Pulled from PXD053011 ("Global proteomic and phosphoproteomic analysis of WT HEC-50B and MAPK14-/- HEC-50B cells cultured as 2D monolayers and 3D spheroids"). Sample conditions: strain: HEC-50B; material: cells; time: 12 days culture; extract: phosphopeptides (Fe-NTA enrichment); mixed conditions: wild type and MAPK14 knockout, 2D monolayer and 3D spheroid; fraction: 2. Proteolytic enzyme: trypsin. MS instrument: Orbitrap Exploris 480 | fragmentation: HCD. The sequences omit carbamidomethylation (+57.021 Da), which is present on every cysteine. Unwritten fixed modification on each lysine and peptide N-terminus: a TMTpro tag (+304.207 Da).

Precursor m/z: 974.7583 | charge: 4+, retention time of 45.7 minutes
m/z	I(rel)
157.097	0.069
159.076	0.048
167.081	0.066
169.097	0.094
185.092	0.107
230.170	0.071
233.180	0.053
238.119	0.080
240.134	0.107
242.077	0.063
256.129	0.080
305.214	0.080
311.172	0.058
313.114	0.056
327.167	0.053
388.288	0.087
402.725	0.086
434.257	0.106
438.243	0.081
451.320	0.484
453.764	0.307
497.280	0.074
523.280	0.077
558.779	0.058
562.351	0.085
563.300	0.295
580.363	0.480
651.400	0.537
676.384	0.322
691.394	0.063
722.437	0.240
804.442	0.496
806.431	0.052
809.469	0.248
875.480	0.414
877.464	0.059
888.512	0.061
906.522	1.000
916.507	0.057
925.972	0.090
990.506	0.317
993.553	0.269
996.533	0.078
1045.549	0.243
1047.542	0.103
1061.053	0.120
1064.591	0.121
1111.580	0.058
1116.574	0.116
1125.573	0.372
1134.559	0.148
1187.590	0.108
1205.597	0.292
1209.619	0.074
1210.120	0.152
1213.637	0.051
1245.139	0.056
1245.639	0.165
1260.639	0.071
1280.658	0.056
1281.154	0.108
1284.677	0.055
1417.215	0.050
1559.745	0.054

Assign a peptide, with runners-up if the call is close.
EELQAN[Deamidated]GSAPAADKEEPAAAGSGAASPSAAEK 99%

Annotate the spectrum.
* 906.522 = y6
* 651.400 = y3
* 804.442 = b4
* 451.320 = y1
* 580.363 = y2
* 875.480 = b5
* 1125.573 = b16 2+
* 676.384 = b3
* 990.506 = b6
* 453.764 = y6 2+
* 563.300 = b2
* 1205.597 = b9
* 993.553 = y7
* 809.469 = y5
* 722.437 = y4
* 1210.120 = b18 2+ isotope
* 1134.559 = b8
* 1064.591 = y8
* 1061.053 = b15 2+
* 1116.574 = b16-H2O 2+
* 1281.154 = b20 2+ isotope
* 1187.590 = b9-H2O
* 185.092 = internal-SP
* 240.134 = internal-APA
* 434.257 = b1
* 169.097 = internal-AP
* 562.351 = y2-H2O
* 305.214 = cleaved tag
* 238.119 = internal-SAP-H2O
* 256.129 = internal-SAP
* 996.533 = b14 2+
* 497.280 = y7 2+
* 1209.619 = b18 2+
* 157.097 = internal-SP-CO
* 167.081 = internal-SP-H2O
* 691.394 = internal-KEE
* 888.512 = y6-H2O
* 311.172 = internal-APAA
* 916.507 = internal-PAADKE
* 1245.139 = b19 2+
* 1280.658 = b20 2+
* 1559.745 = b13
* 327.167 = internal-SAPA
* 159.076 = internal-SA

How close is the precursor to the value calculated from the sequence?
The calculated m/z is 974.7549, so the error is +3.5 ppm.